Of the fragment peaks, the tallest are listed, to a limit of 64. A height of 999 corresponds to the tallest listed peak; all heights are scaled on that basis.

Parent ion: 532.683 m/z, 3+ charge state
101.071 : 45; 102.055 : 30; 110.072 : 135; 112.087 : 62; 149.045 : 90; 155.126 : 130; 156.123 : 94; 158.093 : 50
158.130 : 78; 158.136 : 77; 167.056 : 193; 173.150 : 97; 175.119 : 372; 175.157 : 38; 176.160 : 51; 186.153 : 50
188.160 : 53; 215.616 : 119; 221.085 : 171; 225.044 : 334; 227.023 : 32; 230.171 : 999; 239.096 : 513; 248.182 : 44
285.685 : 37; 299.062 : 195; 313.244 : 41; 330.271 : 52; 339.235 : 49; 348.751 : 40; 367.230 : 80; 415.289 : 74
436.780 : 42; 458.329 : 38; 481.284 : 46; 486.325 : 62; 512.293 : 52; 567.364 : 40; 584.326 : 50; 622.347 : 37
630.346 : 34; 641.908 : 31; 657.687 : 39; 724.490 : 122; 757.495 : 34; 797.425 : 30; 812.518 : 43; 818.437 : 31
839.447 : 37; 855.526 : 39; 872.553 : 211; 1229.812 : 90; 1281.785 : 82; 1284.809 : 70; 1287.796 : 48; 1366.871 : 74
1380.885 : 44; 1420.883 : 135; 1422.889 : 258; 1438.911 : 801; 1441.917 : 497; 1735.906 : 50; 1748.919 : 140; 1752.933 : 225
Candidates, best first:
  [TMT6plex]-HK[TMT6plex]PSVK[TMT6plex]GR - high, 90%
Chemical formula: C63[13C]12H129N18[15N]3O16
Monoisotopic mass: 1595.0240 Da
Intensity explained: 29%
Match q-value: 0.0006
Source protein: T-complex protein 1 subunit zeta (CCT6A, P40227)
Protein's organism: Homo sapiens
Neutral mass: 1595.027 Da
Ions assigned:
mz,ion
230.171,tag ion
175.119,y1
872.553,y6
110.072,H immonium
724.490,b2
1229.812,y7
367.230,b1
112.087,R-17 immonium
158.093,y1-17
339.235,a1
436.780,y6^2+
855.526,y6-17
757.495,y5-18

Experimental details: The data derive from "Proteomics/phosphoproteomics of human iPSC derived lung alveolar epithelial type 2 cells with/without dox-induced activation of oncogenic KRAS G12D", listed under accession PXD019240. Taxonomy: Homo sapiens. The sample: strain: iPSC line with NKX2-1 GFP and SFTPC tdTomato reporters; material: iPSC-derived alveolar epithelial type 2 cells; genotype: doxycycline-inducible KRAS G12D in AAVS1; extract: whole proteome; tmt mix: doxycycline vs vehicle. Protein cleavage by trypsin. Data were collected on Q Exactive HF-X. Charge deconvolution was applied to those fragments whose charge was readable.